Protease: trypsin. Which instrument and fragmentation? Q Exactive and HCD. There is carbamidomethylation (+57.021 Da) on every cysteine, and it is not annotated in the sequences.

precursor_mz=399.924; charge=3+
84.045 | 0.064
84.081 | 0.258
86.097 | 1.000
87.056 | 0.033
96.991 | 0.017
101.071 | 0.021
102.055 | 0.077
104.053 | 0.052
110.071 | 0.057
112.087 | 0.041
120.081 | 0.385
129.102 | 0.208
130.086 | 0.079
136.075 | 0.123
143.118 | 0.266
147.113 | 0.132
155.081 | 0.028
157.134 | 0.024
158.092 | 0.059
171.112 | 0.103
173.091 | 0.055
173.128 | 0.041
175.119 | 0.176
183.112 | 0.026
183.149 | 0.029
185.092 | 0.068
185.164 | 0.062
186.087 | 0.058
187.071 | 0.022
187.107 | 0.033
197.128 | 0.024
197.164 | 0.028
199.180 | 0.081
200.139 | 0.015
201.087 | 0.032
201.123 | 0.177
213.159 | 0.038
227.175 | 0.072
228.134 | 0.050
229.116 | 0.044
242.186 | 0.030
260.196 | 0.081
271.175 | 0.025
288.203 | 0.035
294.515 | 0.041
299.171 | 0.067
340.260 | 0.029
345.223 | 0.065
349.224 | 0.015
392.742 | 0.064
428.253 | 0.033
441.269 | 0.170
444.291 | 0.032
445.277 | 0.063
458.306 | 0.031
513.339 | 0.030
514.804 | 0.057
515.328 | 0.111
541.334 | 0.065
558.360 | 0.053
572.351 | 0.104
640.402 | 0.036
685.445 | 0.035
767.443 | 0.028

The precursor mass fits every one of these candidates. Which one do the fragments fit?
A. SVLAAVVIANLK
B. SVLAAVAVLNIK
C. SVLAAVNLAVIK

Answer A: SVLAAVVIANLK. b and y ions matched: 7 for A, 4 for B and 4 for C.

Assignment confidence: 0.99
Peaks accounted for: 147.113: y1; 260.196: y2; 445.277: y4; 558.360: y5; 187.107: b2; 541.334: b6; 640.402: b7; 129.102: y1-H2O; 130.086: y1-NH3; 242.186: y2-H2O; 428.253: y4-NH3; 513.339: a6; 299.171: IAN internal; 84.081: K-NH3 immonium; 86.097: L/I immonium; 87.056: N immonium